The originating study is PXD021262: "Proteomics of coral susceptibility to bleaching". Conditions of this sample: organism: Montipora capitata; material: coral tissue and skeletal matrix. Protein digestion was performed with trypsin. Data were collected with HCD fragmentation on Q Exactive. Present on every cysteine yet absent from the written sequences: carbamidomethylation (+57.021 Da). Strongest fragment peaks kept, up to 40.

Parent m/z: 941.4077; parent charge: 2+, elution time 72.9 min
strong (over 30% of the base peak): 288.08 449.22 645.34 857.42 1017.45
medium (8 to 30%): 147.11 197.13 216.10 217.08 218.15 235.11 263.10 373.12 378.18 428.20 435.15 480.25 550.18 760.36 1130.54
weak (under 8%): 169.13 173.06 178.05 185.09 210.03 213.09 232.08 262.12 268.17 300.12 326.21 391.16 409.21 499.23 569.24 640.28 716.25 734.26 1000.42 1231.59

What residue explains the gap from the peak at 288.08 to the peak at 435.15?
The peaks are 147.07 apart, matching phenylalanine (F) with residue mass 147.07.

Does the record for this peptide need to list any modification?
No reportable modification.

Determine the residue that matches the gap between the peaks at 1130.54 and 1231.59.
The difference is 101.05, which corresponds to threonine (T), residue mass 101.05.

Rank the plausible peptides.
DGDFDTTLCPDPVACAK, high, 99%

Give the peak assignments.
y6 at 645.34 | y8 at 857.42 | y9 at 1017.45 | b3 at 288.08 | y4 at 449.22 | y3 at 378.18 | y10 at 1130.54 | int(DF) at 263.10 | y1 at 147.11 | int(CPD) at 373.12 | int(PVAC) at 428.20 | y7 at 760.36 | b4 at 435.15 | y2 at 218.15 | int(PV) at 197.13 | b5 at 550.18 | int(PDPVA) at 480.25 | int(DF-CO) at 235.11 | int(DT) at 217.08 | int(PV-CO) at 169.13 | int(PDPVAC) at 640.28 | int(PVA) at 268.17 | int(PVACA) at 499.23 | b2 at 173.06 | int(PD-CO) at 185.09 | int(AC) at 232.08 | int(PDPV) at 409.21 | b7-H2O at 734.26 | y11 at 1231.59 | y9-NH3 at 1000.42 | int(PD) at 213.09

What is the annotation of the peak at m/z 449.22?
The ion y4 gives the peak at m/z 449.22; it corresponds to the last 4 residues (ACAK), charge 1+.